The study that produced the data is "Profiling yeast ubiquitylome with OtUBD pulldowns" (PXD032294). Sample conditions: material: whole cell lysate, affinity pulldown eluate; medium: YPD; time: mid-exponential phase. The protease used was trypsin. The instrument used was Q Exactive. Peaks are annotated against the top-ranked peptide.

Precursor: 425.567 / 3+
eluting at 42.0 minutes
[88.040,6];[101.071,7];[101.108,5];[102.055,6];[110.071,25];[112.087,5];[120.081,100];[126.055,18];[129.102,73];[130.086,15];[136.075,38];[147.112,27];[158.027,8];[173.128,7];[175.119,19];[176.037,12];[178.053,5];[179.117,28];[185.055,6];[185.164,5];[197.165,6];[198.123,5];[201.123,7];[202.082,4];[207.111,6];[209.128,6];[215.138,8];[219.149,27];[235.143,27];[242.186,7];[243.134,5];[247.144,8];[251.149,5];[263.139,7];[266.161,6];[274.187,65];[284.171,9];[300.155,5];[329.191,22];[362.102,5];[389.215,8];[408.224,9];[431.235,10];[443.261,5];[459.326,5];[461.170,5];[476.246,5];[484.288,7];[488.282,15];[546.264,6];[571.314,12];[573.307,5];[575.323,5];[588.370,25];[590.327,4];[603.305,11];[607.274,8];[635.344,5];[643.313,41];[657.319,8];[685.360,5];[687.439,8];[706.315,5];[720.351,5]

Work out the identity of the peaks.
101.108 = a1 | 110.071 = immonium H | 120.081 = immonium F | 129.102 = y1-H2O | 130.086 = y1-NH3 | 147.112 = y1 | 242.186 = b2 | 266.161 = y2-H2O | 284.171 = y2 | 443.261 = b4 | 484.288 = y4 | 571.314 = y5 | 573.307 = b5-NH3 | 590.327 = b5 | 685.360 = y6

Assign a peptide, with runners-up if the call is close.
KISNFNSSLHK (high)

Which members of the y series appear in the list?
y1, y2, y4, y5 and y6.

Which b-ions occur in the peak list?
b2, b4 and b5.

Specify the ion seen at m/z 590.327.
The ion b5 gives the peak at m/z 590.327; it corresponds to the first 5 residues (KISNF), charge 1+.

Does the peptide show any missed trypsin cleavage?
The missed-cleavage count is 1, with no cut after K1.